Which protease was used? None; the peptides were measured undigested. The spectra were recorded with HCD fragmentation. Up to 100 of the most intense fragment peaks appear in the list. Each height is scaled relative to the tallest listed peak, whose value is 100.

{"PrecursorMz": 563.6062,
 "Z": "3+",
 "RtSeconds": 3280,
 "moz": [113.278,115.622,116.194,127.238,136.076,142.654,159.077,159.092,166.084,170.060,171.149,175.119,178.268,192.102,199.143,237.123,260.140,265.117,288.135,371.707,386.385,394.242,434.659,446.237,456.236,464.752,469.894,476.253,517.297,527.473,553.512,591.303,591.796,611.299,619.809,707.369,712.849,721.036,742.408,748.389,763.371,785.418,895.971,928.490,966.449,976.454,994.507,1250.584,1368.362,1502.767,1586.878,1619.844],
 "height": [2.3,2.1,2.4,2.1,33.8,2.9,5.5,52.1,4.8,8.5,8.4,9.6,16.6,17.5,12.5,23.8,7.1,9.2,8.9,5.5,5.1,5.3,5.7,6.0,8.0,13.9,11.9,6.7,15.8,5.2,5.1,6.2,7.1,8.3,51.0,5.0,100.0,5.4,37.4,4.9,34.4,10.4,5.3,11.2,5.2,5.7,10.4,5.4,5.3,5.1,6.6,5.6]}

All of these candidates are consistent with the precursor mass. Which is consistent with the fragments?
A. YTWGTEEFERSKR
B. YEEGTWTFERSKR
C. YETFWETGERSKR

Answer: A, YTWGTEEFERSKR. Per candidate, the matched b and y ions number 7 for A, 2 for B and 2 for C.

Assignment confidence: 99%
Marked peaks:
- 136.08: imm Y
- 159.08: GT internal
- 159.09: imm W
- 175.12: y_1
- 237.12: a_2
- 260.14: TW-CO internal
- 265.12: b_2
- 288.14: TW internal
- 476.25: y_7^2+
- 591.30: y_9^2+
- 611.30: y_10-NH3^2+
- 619.81: y_10^2+
- 712.85: y_11^2+
- 763.37: y_12^2+